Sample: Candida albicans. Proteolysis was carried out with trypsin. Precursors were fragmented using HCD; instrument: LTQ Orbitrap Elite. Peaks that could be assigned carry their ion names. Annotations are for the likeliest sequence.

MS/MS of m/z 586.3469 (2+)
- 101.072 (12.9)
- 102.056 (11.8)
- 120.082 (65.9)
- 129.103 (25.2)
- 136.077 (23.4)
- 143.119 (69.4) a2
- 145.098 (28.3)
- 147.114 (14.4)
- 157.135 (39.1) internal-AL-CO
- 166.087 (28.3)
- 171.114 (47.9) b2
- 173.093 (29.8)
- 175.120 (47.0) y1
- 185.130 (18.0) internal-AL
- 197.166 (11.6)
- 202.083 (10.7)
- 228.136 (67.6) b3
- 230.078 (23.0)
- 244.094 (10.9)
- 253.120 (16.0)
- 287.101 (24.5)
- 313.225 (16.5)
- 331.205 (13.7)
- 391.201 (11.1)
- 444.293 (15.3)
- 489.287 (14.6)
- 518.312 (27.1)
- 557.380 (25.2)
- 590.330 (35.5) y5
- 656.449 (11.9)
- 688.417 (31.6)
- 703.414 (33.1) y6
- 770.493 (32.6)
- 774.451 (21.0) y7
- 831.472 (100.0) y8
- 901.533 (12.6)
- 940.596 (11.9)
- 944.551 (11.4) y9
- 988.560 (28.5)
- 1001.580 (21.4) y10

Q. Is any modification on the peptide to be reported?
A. No modifications to list.

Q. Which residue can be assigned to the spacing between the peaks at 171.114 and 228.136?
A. Subtraction gives 57.022, which matches the residue mass of glycine (G) (57.021).

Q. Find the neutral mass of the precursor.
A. 1170.679 Da, where the mass equals 2 times (m/z − 1.00728).

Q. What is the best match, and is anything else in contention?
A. GLGLGALTSLNR - almost certain, 99%

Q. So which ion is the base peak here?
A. m/z 831.472: y8, the last 8 residues (GALTSLNR), charge 1+.

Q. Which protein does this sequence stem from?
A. Carnitine O-acetyltransferase, mitochondrial (CAT2, Q5AMQ5), residues 253 to 264.

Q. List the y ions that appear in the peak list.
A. y1, y5, y6, y7, y8, y9 and y10.

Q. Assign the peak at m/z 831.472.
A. Peak m/z 831.472 -> y8: the last 8 residues (GALTSLNR), charge 1+.